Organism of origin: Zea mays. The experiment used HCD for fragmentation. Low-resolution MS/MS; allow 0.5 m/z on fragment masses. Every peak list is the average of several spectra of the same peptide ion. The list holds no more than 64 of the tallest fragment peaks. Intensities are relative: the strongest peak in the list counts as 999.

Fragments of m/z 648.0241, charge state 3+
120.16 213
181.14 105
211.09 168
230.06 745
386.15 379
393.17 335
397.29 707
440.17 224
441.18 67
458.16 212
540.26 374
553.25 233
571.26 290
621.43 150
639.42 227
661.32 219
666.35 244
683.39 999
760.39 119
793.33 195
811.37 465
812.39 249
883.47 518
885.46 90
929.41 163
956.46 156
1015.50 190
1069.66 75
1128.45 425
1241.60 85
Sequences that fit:
- HAALFTSTVMSLLLARPN, 90%
PTMs: none
Calculated monoisotopic mass: 1941.0506 Da
Matched intensity: 62%
Protein: Thiamine thiazole synthase 1, chloroplastic (THI1-1, Q41738)
Residues: 167-184
Taxon: Zea mays
Assigned peaks: 683.39 = y6 | 230.06 = y2 | 883.47 = y8 | 811.37 = b8-H2O | 386.15 = y3 | 540.26 = b5 | 393.17 = b4 | 812.39 = b8-H2O M+1 | 666.35 = y6-NH3 | 553.25 = y5-NH3 | 440.17 = y4-NH3 | 120.16 = imm. F | 621.43 = b12-H2O^2+ | 181.14 = a2 | 1241.60 = b12-H2O | 441.18 = y4-NH3 M+1